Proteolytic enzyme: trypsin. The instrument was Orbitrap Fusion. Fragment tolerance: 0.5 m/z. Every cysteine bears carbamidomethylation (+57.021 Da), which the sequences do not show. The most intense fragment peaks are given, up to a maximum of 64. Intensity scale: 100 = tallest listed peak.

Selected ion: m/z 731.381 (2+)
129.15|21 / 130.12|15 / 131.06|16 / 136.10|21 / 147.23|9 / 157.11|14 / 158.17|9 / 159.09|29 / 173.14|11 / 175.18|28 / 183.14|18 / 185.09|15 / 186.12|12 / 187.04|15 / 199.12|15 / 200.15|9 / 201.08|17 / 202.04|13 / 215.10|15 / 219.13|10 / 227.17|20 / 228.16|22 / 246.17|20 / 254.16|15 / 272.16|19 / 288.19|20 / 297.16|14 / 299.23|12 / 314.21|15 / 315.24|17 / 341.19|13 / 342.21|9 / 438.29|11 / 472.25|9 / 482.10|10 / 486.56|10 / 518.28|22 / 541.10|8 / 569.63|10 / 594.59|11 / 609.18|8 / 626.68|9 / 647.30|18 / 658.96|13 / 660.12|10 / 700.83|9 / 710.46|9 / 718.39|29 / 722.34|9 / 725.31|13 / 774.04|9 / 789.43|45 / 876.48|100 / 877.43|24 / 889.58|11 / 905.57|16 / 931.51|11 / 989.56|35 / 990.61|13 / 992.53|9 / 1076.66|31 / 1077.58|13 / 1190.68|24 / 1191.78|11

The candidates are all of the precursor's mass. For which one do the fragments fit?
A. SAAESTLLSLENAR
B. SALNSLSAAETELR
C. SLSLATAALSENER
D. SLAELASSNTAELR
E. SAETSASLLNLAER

B - SALNSLSAAETELR. How many b and y ions does each candidate match? 4 for A, 13 for B, 6 for C, 6 for D and 3 for E.

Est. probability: 99%
Labelled peaks: 175.18 y1, 288.19 y2, 518.28 y4, 647.30 y5, 718.39 y6, 789.43 y7, 876.48 y8, 989.56 y9, 1076.66 y10, 1190.68 y11, 159.09 b2, 272.16 b3, 157.11 y1-H2O, 254.16 b3-H2O, 131.06 a2, 722.34 p-H2O²⁺, 877.43 y8 iso1, 990.61 y9 iso1, 1077.58 y10 iso1, 1191.78 y11 iso1